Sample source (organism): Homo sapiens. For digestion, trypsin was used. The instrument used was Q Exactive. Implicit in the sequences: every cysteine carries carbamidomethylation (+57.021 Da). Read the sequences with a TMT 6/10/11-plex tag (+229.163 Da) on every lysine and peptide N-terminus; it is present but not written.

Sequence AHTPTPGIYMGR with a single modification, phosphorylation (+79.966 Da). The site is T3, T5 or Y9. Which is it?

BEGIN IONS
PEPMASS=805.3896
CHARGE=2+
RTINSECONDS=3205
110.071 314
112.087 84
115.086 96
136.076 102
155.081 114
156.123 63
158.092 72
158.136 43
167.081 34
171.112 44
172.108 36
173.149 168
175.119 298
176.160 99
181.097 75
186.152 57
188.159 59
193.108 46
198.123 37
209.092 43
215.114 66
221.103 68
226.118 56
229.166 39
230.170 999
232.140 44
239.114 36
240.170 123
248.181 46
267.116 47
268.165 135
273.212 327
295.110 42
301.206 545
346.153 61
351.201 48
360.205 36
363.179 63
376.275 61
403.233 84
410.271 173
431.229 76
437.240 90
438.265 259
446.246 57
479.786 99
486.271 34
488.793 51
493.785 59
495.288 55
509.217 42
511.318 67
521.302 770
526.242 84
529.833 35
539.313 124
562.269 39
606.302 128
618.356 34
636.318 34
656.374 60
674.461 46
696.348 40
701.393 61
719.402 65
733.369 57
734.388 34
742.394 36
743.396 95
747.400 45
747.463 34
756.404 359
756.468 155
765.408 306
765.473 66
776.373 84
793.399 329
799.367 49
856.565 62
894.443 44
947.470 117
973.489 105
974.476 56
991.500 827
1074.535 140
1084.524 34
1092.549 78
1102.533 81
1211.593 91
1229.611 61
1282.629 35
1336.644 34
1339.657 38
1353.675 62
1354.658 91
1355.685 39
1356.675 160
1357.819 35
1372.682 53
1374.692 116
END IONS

The modification is located at T3, i.e. AHT(+79.97)PTPGIYMGR. T3 fits y(8) at 894.443 and y(9) at 991.500; the alternative, T5, fails to. Compatible with y(4) at 526.242, y(7) at 793.399 and y(9) at 991.500: T3. Not compatible: Y9.

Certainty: 99%
Assigned peaks: 175.12 (y(1)), 232.14 (y(2)), 363.18 (y(3)), 526.24 (y(4)), 696.35 (y(6)), 793.40 (y(7)), 894.44 (y(8)), 991.50 (y(9)), 301.21 (b(1)), 438.27 (b(2)), 158.09 (y(1)-17), 215.11 (y(2)-17), 346.15 (y(3)-17), 509.22 (y(4)-17), 776.37 (y(7)-17), 973.49 (y(9)-18), 974.48 (y(9)-17), 1074.54 (y(10)-98), 1211.59 (y(11)-98), 606.30 (y(11)-98(2+)), 521.30 (b(3)-98), 618.36 (b(4)-98), 719.40 (b(5)-98), 799.37 (b(5)-18), 437.24 (b(7)-98(2+)), 493.79 (b(8)-98(2+)), 273.21 (a(1)), 410.27 (a(2)), 756.40 (prec-98(2+)), 155.08 (PG internal), 171.11 (GI internal), 267.12 (YM-28 internal), 268.17 (PGI internal), 295.11 (YM internal), 431.23 (PGIY internal), 562.27 (PGIYM internal), 110.07 (imm. H), 112.09 (imm. R-17), 136.08 (imm. Y), 230.17 (cleaved tag)